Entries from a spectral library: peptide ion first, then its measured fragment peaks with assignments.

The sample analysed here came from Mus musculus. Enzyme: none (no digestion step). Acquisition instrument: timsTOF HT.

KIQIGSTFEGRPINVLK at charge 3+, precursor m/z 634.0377
260.190[16];260.197[19] = y2;268.165[12];351.610[12];400.583[17];424.257[16] = int. PINV
448.796[14] = y8++;455.332[25];480.790[14];496.289[13];498.280[31];498.822[13]
502.950[16];538.318[15];542.304[16];547.980[20];569.285[19];586.842[14] = y10++
596.319[17];596.417[15];607.846[19];622.369[14];625.392[18];628.363[19] = parent-NH3+++
683.377[15];683.433[18] = y6;691.746[14];691.859[27];693.443[14];700.874[49] = y13-NH3++
705.694[12];709.892[12];709.905[16];710.550[28];714.416[13] = b13++;715.401[13]
749.397[12];749.555[31];757.919[18];766.430[15];771.425[36] = b14++;794.948[15]
812.444[30] = b15-NH3++;813.464[15];820.961[63] = b15++;825.783[20];829.964[23] = y15++;830.466[100]
845.806[15];867.497[23];870.892[29];877.506[12] = b16++;878.002[32] = y16-NH3++;878.020[14]
878.508[44] = y16-NH3++ iso1;883.461[14];886.499[27] = y16++;891.981[12];897.427[13];915.488[12]
957.844[15];960.470[18];992.545[14];1014.557[13]
How sure: 99%